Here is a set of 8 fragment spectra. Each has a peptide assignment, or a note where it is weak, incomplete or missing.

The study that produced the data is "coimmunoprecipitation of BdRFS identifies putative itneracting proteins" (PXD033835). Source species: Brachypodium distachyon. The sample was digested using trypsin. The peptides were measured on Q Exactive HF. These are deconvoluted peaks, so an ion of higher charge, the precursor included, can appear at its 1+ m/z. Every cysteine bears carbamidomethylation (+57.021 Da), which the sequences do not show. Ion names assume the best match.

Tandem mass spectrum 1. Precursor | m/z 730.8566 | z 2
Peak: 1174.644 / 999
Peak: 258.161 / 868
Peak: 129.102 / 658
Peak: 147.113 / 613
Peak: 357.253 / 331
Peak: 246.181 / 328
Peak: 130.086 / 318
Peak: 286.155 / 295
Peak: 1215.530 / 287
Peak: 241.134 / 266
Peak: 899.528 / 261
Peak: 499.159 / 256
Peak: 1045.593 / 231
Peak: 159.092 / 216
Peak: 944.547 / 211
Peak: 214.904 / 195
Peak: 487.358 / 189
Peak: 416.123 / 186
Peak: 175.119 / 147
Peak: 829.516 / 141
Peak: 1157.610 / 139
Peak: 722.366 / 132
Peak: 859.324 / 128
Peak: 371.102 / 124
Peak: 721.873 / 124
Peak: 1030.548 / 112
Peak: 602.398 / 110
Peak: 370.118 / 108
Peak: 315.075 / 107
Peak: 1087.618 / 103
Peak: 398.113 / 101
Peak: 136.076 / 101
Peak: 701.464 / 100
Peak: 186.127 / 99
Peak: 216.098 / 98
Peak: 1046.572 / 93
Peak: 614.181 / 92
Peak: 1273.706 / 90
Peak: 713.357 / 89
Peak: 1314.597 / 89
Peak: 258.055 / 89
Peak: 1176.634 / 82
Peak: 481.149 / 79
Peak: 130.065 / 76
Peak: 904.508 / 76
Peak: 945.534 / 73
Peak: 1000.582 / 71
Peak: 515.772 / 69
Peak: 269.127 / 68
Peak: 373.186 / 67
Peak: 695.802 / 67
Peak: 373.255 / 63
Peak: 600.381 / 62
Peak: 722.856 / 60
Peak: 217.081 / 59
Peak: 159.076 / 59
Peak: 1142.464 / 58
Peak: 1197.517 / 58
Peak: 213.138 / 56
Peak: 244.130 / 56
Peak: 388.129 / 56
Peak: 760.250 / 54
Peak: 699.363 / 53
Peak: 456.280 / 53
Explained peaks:
129.102,y1-H2O
130.086,y1-NH3
147.113,y1
246.181,y2
258.055,b2
315.075,b3
388.129,a4
398.113,b4-H2O
416.123,b4
456.280,int(VDKI)
487.358,y4
499.159,b5-H2O
614.181,b6-H2O
701.464,y6
760.250,b7
829.516,y7
859.324,b8
944.547,y8
1045.593,y9
1197.517,b11-H2O
1215.530,b11
1314.597,b12
Sequences that fit: {"CN[Ammonia-loss]GTTDQVDKIVK": 0.75}

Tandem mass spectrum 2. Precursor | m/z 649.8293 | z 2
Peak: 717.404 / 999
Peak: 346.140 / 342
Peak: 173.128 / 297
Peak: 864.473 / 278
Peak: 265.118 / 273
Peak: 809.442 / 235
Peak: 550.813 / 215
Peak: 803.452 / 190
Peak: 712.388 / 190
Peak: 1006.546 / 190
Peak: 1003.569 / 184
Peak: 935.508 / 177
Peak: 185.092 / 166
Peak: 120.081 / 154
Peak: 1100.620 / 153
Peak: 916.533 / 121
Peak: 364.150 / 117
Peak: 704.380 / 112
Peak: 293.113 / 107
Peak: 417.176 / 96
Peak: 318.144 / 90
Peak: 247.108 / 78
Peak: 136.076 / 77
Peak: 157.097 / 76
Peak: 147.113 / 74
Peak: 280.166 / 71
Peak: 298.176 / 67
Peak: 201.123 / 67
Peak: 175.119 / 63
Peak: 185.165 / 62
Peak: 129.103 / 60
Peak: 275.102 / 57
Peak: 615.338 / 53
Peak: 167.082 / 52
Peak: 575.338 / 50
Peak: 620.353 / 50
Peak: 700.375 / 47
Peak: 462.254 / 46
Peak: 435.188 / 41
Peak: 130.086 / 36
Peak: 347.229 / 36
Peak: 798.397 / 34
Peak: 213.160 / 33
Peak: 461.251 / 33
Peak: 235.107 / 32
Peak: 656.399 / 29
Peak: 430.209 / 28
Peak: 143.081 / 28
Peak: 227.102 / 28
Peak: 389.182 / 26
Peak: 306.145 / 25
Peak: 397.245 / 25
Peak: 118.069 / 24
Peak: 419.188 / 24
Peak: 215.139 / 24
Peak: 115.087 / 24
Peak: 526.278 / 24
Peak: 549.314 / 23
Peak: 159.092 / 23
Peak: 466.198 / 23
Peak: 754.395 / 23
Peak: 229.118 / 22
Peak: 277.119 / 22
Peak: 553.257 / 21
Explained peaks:
115.087,int(AA-CO)
120.081,Imm-F
136.076,Imm-Y
143.081,int(AA)
159.092,Imm-W
175.119,y1
235.107,int(YA)
265.118,a2
275.102,b2-H2O
293.113,b2
306.145,int(YAA)
346.140,b3-H2O
364.150,b3
417.176,b4-H2O
430.209,int(PAAW[Trp->Kynurenin])
435.188,b4
461.251,y3-NH3
549.314,y4
620.353,y5
700.375,y6-NH3
717.404,y6
864.473,y7
935.508,y8
1006.546,y9
Sequences that fit: {"EYAAFPAAW[Trp->Kynurenin]LR": 0.85}
Modified residues: oxidation to kynurenine on W9 | Formula: C62H87N15O16 | Bond coverage: 7 of 10

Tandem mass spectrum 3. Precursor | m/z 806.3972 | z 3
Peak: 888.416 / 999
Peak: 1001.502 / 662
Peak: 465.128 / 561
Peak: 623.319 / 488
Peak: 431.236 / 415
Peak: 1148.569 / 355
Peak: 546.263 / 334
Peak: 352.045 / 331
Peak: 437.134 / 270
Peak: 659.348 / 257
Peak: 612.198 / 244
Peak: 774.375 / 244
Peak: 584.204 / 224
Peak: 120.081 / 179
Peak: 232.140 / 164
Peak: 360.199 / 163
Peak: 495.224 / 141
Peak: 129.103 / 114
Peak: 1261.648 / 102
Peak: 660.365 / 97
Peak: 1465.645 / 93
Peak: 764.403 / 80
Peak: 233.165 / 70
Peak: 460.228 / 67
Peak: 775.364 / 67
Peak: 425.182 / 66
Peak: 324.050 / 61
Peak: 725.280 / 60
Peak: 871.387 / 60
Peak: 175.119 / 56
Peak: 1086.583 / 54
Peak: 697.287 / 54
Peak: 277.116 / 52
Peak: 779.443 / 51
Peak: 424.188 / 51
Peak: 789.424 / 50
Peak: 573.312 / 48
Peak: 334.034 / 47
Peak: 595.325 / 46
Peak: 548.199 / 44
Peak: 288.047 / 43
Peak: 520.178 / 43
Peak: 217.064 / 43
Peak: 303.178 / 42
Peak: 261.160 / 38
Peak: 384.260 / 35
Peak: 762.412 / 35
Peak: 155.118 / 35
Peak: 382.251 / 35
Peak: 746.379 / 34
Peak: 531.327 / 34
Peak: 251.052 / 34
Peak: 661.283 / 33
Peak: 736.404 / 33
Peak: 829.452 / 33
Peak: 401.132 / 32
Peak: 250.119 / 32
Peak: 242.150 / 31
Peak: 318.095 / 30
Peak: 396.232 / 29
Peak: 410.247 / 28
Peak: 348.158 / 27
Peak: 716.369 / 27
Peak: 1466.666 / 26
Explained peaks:
175.119,y1
460.228,y4
573.312,y5
Sequences that fit: {"DTADKQIN[Deamidated]VTCEVQQLLGNNR": 0.20, "DTADKQINVTCEVQ[Deamidated]QLLGNNR": 0.05, "DTADKQINVTCEVQQ[Deamidated]LLGNNR": 0.05}

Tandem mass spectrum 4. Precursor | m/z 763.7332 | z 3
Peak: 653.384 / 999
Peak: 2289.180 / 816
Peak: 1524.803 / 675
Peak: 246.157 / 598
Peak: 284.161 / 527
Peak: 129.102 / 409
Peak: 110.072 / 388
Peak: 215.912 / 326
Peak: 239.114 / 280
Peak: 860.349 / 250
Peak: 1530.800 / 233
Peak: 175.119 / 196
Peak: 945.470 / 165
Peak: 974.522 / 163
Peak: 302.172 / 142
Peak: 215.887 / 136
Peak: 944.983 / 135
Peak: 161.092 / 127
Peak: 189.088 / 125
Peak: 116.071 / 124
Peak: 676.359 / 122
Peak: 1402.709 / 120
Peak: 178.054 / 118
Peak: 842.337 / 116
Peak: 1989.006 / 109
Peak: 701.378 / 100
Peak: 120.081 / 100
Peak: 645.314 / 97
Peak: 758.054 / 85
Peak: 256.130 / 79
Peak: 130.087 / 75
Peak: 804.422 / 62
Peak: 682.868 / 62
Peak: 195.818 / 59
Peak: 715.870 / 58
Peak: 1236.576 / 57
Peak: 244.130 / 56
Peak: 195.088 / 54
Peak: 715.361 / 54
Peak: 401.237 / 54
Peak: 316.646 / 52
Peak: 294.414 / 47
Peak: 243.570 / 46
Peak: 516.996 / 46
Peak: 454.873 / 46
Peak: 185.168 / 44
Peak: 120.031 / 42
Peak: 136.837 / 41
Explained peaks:
120.081,Imm-F
161.092,a2
175.119,y1
189.088,b2
244.130,int(N[Deamidated]K)
246.157,y2
284.161,b3-H2O
302.172,b3
401.237,b4
645.314,y12++
653.384,y6
758.054,prec-NH3+++
944.983,y17++
1402.709,y13
1530.800,y14
2289.180,prec
Sequences that fit: {"STLVDN[Deamidated]KKIASESFDGPRPAR": 0.90}
Modified residues: deamidation on N6 | Formula: C98H161N29O34 | Bond coverage: 9 of 20

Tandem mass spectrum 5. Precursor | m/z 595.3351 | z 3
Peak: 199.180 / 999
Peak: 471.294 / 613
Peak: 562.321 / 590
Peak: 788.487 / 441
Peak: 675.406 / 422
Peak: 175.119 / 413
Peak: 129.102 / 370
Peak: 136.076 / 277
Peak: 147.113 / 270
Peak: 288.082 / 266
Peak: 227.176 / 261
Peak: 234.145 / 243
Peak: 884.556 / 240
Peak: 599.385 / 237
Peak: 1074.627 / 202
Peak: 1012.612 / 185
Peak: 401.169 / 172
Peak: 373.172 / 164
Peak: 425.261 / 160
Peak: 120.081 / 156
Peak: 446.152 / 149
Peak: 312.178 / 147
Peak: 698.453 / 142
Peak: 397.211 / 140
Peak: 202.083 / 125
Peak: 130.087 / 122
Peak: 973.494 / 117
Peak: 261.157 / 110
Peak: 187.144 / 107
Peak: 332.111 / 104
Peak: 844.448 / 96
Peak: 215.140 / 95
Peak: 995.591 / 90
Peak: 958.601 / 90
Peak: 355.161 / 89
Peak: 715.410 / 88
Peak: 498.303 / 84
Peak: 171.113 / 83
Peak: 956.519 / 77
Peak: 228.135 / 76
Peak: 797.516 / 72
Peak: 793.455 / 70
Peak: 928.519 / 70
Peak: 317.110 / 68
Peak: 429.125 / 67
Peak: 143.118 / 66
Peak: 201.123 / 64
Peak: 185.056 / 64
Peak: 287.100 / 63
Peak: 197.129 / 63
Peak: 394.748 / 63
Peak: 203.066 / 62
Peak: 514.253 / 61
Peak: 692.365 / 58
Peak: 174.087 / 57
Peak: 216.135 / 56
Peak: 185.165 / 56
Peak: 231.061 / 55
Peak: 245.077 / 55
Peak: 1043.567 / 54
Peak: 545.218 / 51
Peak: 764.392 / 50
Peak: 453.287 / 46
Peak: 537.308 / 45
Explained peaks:
129.102,y1-H2O
130.087,y1-NH3
147.113,y1
199.180,a2
227.176,b2
261.157,y2
317.110,int(NSD)
332.111,int(SDE)
446.152,int(NSDE)
471.294,y4
498.303,y9-NH3++
599.385,y5
698.453,y6
797.516,y7
884.556,y8
995.591,y9-NH3
1012.612,y9
Sequences that fit: {"IINSDEVQSVVKPINK as its M+1 isotope": 0.65, "LINSDEVQSVVKPINK as its M+1 isotope": 0.20, "IIN[Deamidated]SDEVQSVVKPINK": 0.10}

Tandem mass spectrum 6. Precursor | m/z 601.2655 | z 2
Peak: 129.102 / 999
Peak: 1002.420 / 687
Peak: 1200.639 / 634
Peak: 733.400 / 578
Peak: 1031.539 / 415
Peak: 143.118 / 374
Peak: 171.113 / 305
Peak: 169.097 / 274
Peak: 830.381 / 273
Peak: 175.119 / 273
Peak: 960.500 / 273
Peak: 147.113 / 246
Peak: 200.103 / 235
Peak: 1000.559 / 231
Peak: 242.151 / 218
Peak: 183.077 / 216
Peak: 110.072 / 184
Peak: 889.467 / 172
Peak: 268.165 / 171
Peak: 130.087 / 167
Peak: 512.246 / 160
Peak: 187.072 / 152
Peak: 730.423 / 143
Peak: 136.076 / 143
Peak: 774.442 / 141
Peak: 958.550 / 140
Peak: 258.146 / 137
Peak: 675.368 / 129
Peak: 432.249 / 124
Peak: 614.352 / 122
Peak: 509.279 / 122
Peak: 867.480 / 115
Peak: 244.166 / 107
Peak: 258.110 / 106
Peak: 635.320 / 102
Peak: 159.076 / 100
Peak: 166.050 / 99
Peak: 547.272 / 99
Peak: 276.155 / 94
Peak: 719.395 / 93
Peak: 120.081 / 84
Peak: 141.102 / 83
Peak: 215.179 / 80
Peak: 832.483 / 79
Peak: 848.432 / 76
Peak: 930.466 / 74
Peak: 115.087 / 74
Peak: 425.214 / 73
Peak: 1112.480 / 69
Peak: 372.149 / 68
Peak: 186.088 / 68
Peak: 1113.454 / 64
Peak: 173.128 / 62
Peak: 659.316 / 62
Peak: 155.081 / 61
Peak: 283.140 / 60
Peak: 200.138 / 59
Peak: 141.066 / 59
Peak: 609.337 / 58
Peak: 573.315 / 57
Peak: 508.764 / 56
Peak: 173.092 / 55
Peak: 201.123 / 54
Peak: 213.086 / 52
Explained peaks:
120.081,Imm-F
136.076,Imm-Y
175.119,y1
183.077,b2-NH3
200.103,b2
372.149,b4
425.214,y3
512.246,y4
659.316,y5
830.381,y7
1002.420,y9
1112.480,y10-H2O
1113.454,y10-NH3
Sequences that fit: {"AQGN[Deamidated]GNFSYSR": 0.90}
Modified residues: deamidation on N4 | Formula: C50H72N16O19 | Bond coverage: 6 of 10

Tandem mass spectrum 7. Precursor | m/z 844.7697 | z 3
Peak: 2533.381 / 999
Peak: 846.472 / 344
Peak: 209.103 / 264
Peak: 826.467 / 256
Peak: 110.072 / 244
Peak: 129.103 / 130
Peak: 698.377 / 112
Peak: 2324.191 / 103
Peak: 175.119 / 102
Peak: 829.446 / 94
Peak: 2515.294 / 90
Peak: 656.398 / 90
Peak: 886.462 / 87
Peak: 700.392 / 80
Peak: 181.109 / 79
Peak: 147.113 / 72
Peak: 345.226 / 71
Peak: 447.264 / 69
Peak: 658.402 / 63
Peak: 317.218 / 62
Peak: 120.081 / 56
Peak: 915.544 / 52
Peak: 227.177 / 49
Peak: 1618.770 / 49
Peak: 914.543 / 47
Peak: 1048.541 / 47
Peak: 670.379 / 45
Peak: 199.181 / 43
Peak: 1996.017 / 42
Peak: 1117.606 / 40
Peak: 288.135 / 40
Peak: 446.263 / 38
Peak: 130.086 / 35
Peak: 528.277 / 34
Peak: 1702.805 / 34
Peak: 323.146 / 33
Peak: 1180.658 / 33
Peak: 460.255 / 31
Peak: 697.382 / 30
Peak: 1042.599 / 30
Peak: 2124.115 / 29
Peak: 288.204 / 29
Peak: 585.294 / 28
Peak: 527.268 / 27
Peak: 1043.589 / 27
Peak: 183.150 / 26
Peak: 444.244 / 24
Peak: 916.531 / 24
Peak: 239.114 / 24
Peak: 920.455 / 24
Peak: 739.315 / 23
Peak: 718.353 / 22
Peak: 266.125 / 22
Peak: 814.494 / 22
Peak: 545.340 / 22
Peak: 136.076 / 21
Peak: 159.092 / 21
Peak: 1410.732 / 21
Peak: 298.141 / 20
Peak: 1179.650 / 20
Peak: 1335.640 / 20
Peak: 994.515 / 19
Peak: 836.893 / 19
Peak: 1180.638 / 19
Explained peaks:
110.072,Imm-H
159.092,Imm-W
175.119,y1
181.109,a2
209.103,b2
266.125,b3
288.204,y2
323.146,b4
345.226,y3
739.315,b7
914.543,y8
915.544,y8 isotope
1042.599,y9
1048.541,y18-NH3++
1179.650,y10
1335.640,b13-H2O
1618.770,b15
2324.191,y21
Sequences that fit: {"HAGGPW[Trp->Kynurenin]ELGLTETHQTLIQNGLR": 0.40}

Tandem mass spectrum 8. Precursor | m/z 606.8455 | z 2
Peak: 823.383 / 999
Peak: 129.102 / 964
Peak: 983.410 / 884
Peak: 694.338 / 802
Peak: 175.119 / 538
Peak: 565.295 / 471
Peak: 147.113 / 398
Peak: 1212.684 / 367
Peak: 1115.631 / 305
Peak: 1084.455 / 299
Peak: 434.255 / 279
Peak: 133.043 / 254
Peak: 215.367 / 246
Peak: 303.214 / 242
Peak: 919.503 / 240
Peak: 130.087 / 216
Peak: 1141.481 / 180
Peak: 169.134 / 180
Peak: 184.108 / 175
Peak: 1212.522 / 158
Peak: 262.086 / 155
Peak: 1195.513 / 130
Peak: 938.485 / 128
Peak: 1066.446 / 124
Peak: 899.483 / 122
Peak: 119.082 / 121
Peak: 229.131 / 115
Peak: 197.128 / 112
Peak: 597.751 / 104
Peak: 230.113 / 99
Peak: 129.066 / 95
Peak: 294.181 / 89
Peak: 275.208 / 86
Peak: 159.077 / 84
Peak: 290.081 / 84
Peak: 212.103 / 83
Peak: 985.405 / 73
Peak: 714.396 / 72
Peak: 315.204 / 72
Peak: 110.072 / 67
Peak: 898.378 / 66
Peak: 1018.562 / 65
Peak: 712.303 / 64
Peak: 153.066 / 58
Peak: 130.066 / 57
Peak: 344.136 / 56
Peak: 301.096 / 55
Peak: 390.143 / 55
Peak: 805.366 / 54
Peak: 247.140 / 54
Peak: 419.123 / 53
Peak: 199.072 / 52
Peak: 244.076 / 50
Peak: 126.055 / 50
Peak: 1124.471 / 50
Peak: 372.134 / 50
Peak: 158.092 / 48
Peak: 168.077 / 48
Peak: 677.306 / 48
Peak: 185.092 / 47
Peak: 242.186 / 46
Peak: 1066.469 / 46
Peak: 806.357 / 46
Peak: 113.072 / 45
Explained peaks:
129.102,y1-H2O
130.087,y1-NH3
147.113,y1
275.208,y2
294.181,b3
919.503,y8
938.485,b9
1115.631,y10
1212.684,prec
Sequences that fit: {"PPVSSVEELKK": 0.80}